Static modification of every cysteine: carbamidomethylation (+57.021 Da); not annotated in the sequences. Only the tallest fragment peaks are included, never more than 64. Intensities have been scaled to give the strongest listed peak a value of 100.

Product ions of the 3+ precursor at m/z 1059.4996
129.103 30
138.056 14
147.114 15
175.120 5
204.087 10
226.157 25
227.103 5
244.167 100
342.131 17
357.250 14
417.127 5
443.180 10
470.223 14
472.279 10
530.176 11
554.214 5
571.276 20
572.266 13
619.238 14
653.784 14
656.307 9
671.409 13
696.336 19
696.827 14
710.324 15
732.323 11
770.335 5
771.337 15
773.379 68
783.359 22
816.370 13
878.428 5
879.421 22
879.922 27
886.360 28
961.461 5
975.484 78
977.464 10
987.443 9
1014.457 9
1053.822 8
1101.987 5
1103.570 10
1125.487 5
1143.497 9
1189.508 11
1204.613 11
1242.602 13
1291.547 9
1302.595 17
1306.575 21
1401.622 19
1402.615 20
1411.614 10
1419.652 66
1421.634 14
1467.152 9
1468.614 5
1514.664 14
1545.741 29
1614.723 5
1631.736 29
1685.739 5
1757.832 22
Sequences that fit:
1. KPEDWDDKEYIPDPEDTKPAGYDDIPK, probability 99%
Modified residues: none | Molecular formula: C142H206N32O51 | Precursor error: +8.2 ppm | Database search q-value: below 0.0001 | Neutral mass: 3175.477 Da | Order taken from the database: K1-P2, E3-D4, P12-D13, P14-D16, A20-D23
Fragment assignments: 129.10 is y1-H2O | 147.11 is y1 | 226.16 is b2 | 227.10 is b4-NH3²⁺ | 244.17 is y2 | 342.13 is PED internal | 357.25 is y3 | 443.18 is PEDT internal | 470.22 is b4 | 472.28 is y4 | 554.21 is PDPED internal | 571.28 is PEDTK internal | 619.24 is PAGYDD internal | 653.78 is b10²⁺ | 656.31 is b5 | 710.32 is b11²⁺ | 771.34 is b6 | 773.38 is y14²⁺ | 816.37 is b13²⁺ | 878.43 is y8 | 879.42 is y16²⁺ | 879.92 is y16²⁺ iso1 | 886.36 is b7 | 975.48 is y9 | 1014.46 is b8 | 1053.82 is prec-NH3³⁺ | 1103.57 is y10 | 1125.49 is b9-H2O | 1143.50 is b9 | 1204.61 is y11 | 1306.58 is b10 | 1401.62 is b11-H2O | 1402.62 is b11-NH3 | 1419.65 is b11 | 1467.15 is b25²⁺ | 1545.74 is y14 | 1614.72 is b13-NH3 | 1631.74 is b13 | 1757.83 is y16

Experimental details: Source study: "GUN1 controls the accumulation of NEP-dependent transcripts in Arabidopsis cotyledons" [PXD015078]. The sample originates from Arabidopsis thaliana. The sample: strain: Col-0; genotype: wild type; material: seedlings (cotyledons); treatment: lincomycin; time: 6 days after sowing; extract: soluble protein fraction. The digesting enzyme was trypsin. Note that the instrument was Q Exactive.